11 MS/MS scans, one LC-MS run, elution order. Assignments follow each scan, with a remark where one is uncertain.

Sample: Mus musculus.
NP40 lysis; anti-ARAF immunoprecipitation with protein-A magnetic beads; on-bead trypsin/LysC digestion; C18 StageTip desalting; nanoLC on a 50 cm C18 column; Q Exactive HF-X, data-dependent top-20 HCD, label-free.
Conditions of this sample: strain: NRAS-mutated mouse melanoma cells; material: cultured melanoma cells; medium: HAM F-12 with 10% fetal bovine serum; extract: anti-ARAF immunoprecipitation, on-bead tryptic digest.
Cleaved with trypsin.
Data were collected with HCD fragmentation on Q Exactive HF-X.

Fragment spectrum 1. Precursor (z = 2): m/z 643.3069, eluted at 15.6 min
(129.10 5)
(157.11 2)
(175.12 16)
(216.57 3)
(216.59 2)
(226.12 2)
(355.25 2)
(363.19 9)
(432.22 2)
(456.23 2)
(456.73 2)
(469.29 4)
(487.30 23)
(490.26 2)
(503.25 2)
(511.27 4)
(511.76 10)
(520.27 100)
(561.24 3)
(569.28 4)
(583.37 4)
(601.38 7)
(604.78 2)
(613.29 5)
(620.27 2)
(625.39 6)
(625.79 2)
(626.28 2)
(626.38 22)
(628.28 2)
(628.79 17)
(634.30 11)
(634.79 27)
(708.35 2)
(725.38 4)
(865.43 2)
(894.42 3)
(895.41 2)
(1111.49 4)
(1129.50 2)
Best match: MDKGEHRQER
Posterior probability: 99%
PTMs: none; Elemental formula: C50H84N20O18S; Theoretical neutral mass: 1284.5993 Da; Backbone bonds with an ion: 5 of 9; Protein match: RNA-binding protein EWS (Ewsr1, Q61545); Residues whose order the peaks leave open: M1-D2, G4-E5, H6-R7, Q8-E9
Interpreted peaks:
157.11	y1-H2O
175.12	y1
363.19	y5++
432.22	y3
456.23	y7++
456.73	y7++ isotope
511.27	y8-H2O++
511.76	y8-NH3++
520.27	y8++
561.24	b5
569.28	y9-NH3++
634.30	prec-H2O++
634.79	prec-NH3++
708.35	y5-NH3
725.38	y5
894.42	y7-NH3
1111.49	b9

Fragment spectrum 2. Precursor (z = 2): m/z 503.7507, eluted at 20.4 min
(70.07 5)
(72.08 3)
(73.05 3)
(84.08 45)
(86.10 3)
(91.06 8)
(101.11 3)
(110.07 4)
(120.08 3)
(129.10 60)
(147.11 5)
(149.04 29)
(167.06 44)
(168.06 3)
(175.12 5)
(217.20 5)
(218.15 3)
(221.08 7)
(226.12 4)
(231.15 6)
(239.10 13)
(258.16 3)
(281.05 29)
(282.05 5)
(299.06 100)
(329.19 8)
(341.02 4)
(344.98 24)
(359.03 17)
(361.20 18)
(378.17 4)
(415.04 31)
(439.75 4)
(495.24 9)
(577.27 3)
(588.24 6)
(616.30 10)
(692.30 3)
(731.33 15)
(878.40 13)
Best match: KFDGTEGPR
Posterior probability: 90%
PTMs: none; Elemental formula: C43H67N13O15; Theoretical neutral mass: 1005.4880 Da; Backbone bonds with an ion: 5 of 8; Protein match: La-related protein 1 (Larp1, Q6ZQ58); Residues whose order the peaks leave open: G4-E6, G7-P8
Interpreted peaks:
70.07	immonium P
84.08	immonium K-NH3
101.11	a1
120.08	immonium F
175.12	y1
258.16	b2-H2O
329.19	y3
495.24	prec-NH3++
616.30	y6
731.33	y7
878.40	y8

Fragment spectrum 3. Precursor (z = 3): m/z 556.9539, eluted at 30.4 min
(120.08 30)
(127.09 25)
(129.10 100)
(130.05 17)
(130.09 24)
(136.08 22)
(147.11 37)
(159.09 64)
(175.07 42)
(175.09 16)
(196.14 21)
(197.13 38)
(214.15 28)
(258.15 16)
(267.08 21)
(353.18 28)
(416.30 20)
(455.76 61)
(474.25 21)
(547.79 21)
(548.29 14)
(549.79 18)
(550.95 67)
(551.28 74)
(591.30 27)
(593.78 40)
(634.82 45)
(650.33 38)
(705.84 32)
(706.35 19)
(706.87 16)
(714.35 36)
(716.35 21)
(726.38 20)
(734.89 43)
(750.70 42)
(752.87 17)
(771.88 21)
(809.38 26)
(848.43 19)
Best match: QLQLSERHWSQEK
Posterior probability: 90%
PTMs: none; Elemental formula: C72H113N23O23; Theoretical neutral mass: 1667.8380 Da; Backbone bonds with an ion: 4 of 12; Protein match: Microtubule cross-linking factor 2 (Mtcl2, E1U8D0); Residues whose order the peaks leave open: Q1-L2, S5-E12
Interpreted peaks:
129.10	y1-H2O
130.09	y1-NH3
147.11	y1
159.09	immonium W
214.15	a2
258.15	y2-H2O
353.18	b3-NH3
550.95	prec-H2O+++
551.28	prec-NH3+++
593.78	y9++
650.33	y10++
705.84	y11-NH3++
714.35	y11++
752.87	b12-H2O++

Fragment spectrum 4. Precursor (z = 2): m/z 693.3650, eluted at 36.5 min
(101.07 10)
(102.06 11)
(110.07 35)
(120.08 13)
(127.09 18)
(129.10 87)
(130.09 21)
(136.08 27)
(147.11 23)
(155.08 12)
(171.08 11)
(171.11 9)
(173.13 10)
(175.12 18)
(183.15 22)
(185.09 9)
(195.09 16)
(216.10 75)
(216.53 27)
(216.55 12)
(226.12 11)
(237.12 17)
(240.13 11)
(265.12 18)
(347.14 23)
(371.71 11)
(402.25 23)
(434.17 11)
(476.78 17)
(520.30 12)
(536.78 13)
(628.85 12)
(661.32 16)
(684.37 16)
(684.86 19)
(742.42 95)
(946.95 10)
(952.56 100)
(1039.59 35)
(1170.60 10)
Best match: TNMSPIPKDNLR
Posterior probability: 99%
PTMs: none; Elemental formula: C58H100N18O19S; Theoretical neutral mass: 1384.7133 Da; Backbone bonds with an ion: 6 of 11; Protein match: Transcriptional repressor NF-X1 (Nfx1, B1AY10); Residues whose order the peaks leave open: T1-N2, P5-I6, P7-D9, N10-L11
Interpreted peaks:
175.12	y1
185.09	int(SP)
216.10	b2
347.14	b3
371.71	y6++
402.25	y3
434.17	b4
476.78	y8++
520.30	y9++
742.42	y6
952.56	y8
1039.59	y9

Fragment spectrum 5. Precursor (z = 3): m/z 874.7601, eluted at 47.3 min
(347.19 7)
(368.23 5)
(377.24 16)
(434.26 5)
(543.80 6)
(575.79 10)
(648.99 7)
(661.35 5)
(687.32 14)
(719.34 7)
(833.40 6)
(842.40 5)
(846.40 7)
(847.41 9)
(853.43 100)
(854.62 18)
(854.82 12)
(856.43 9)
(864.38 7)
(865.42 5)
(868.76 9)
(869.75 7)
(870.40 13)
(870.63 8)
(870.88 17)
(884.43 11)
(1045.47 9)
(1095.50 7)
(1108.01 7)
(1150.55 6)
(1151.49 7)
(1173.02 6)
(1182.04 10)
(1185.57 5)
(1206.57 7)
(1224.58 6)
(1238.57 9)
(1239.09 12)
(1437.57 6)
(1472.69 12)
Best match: LQRELEDATETADAM(+15.99)NREVSSLK
Posterior probability: 90%
PTMs: oxidation on M15; Elemental formula: C106H180N32O43S; Theoretical neutral mass: 2621.2603 Da; Backbone bonds with an ion: 7 of 22; Protein match: Myosin-9 (Myh9, Q8VDD5); Residues whose order the peaks leave open: L1-D7, A8-E10, T11-D13, A14-E18
Interpreted peaks:
434.26	y4
575.79	y10++
719.34	y13++
868.76	prec-H2O+++
884.43	b7
1045.47	b18++
1173.02	b21-H2O++
1182.04	b21++
1185.57	b10
1238.57	b22++
1472.69	b13

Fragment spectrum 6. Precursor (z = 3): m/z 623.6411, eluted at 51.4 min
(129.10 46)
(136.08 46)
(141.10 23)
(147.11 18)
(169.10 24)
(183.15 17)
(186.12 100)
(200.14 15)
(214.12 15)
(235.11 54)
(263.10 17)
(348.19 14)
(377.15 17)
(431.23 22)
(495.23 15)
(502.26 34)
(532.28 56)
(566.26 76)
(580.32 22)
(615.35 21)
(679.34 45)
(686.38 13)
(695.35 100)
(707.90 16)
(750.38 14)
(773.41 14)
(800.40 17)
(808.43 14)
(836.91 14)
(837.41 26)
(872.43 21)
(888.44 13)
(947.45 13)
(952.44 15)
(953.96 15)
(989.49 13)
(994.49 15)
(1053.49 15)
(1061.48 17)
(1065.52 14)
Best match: NGFRPLDM(+15.99)NLYTQQR
Posterior probability: 90%
PTMs: oxidation on M8; Elemental formula: C80H125N25O25S; Theoretical neutral mass: 1867.8999 Da; Backbone bonds with an ion: 6 of 14; Protein match: La-related protein 4B (Larp4b, Q6A0A2); Residues whose order the peaks leave open: N1-D7, Q13-R15
Interpreted peaks:
136.08	immonium Y
431.23	y3
532.28	y4
695.35	y5
800.40	b7
808.43	y6
947.45	b8
1061.48	b9

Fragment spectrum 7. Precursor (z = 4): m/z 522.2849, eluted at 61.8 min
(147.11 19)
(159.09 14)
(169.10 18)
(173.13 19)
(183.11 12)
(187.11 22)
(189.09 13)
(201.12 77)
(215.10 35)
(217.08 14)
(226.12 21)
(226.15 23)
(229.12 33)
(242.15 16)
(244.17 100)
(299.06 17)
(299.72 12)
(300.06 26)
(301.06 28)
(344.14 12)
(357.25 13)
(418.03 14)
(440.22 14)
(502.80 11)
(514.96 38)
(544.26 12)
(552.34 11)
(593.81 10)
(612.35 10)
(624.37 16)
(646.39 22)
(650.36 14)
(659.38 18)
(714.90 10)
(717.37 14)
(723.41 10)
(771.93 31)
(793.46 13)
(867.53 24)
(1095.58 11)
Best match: VDIDTPQVDVHGPDLKIPK
Posterior probability: 99%
PTMs: none; Elemental formula: C93H152N24O30; Theoretical neutral mass: 2085.1106 Da; Backbone bonds with an ion: 11 of 18; Protein match: AHNAK nucleoprotein (Ahnak, E9Q616); Residues whose order the peaks leave open: V1-D2, I3-T5, V8-D9, G12-D14, L15-K16
Interpreted peaks:
147.11	y1
187.11	a2
189.09	int(DT-CO)
201.12	int(DI-CO)
215.10	b2
217.08	int(DT)
226.12	int(PQ)
226.15	y2-H2O
229.12	int(DI)
244.17	y2
299.72	y5++
344.14	int(DID)
357.25	y3
440.22	int(PQVD)
502.80	y9++
514.96	y14+++
544.26	b5
552.34	y10++
659.38	y12++
714.90	y13-NH3++
723.41	y13++
771.93	y14++
867.53	y8

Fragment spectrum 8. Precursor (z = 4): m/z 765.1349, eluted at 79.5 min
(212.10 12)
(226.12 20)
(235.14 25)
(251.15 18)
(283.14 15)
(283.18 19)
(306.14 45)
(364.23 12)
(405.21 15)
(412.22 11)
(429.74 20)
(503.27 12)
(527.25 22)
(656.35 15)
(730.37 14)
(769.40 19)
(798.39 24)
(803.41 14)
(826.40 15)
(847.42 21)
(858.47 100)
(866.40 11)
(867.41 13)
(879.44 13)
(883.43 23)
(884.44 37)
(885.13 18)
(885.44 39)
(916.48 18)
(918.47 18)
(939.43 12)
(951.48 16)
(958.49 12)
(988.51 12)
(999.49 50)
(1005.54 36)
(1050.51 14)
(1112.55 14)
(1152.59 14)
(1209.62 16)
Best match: AAYVLFYQRQDTFSGTGFFPLDRETK
Posterior probability: 90%
PTMs: none; Elemental formula: C142H205N35O41; Theoretical neutral mass: 3056.5032 Da; Backbone bonds with an ion: 8 of 25; Protein match: Ubiquitin carboxyl-terminal hydrolase 15 (Usp15, Q8R5H1); Residues whose order the peaks leave open: A1-Y3, Y7-T16, P20-K26
Interpreted peaks:
306.14	b3
405.21	b4
429.74	y7++
503.27	y8++
798.39	y20+++
847.42	y21+++
858.47	y7
988.51	y8-NH3
1005.54	y8
1152.59	y9
1209.62	y10

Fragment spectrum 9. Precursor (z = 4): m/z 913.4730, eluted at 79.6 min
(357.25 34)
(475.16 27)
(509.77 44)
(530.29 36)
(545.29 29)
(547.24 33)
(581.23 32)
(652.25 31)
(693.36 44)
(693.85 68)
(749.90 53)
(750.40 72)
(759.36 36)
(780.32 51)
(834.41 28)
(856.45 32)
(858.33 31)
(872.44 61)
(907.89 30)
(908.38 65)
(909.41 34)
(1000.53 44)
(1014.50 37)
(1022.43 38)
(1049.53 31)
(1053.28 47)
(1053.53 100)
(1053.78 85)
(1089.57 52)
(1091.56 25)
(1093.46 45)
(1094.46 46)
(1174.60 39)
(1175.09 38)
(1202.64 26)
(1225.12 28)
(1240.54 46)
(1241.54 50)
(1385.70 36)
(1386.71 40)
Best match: YRASPSATLAALTGSTISNTLKEDQAANTSCGLPLK
Posterior probability: 60%
Interpreted peaks:
357.25	y3
509.77	b10++
545.29	b11++
834.41	b8
1000.53	b10-H2O
1089.57	b11
1174.60	y23++
1202.64	b12
1225.12	b24++

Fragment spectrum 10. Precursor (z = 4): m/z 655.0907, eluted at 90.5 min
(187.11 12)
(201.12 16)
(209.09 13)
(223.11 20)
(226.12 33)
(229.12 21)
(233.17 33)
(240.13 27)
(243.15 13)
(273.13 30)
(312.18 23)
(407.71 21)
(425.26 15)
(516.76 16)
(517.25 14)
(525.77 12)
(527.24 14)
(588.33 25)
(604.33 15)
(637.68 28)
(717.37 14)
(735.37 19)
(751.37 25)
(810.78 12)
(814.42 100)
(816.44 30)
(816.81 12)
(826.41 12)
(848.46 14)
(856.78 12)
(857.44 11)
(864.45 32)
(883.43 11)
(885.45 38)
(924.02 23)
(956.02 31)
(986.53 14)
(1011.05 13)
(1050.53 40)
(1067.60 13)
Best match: LDVSYEPMIVKEARYIAITM(+15.99)MK
Posterior probability: 25%
Alternatives: LDVSYEPMIVKEARYIAITMM(+15.99)K 20%; LDVSYEPM(+15.99)IVKEARYIAITMMK 10%
Interpreted peaks, assuming the first:
201.12	a2
229.12	b2
637.68	y16+++
816.44	b14++
924.02	y16-CH4SO++
956.02	y16++
Apparently also in the isolation window: LFWLM(+15.99)ALADSK (2+, m/z 655.84): y6 604.33, y7 751.37, y8 864.45, y9 1050.53

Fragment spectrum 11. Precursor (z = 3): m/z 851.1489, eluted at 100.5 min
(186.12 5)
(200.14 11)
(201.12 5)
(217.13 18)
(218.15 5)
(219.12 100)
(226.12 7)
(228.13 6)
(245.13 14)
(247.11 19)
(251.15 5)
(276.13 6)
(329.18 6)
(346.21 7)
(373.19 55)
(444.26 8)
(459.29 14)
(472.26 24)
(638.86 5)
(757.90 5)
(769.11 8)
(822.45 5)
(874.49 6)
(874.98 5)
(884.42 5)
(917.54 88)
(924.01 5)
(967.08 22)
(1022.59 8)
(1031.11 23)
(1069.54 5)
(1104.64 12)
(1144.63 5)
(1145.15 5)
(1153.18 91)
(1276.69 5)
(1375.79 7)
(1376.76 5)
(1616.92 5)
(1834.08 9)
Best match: M(+15.99)VPFQVPEILRTPLENLVLQAK
Posterior probability: 90%
PTMs: oxidation on M1; Elemental formula: C117H195N29O32S; Theoretical neutral mass: 2550.4244 Da; Backbone bonds with an ion: 8 of 21; Protein match: ATP-dependent RNA helicase DHX30 (Dhx30, Q99PU8); Residues whose order the peaks leave open: M1-V2, P7-V18, A21-K22
Interpreted peaks:
200.14	y2-H2O
201.12	y2-NH3
217.13	int(PF-CO)
218.15	y2
219.12	a2
228.13	int(QV)
245.13	int(PF)
247.11	b2
276.13	int(FQ)
329.18	y3-NH3
346.21	y3
373.19	int(PFQ)
459.29	y4
472.26	int(VPFQ)
769.11	y20+++
874.98	b15-H2O++
917.54	y16++
967.08	y17++
1022.59	y18-NH3++
1031.11	y18++
1104.64	y19++
1153.18	y20++
1834.08	y16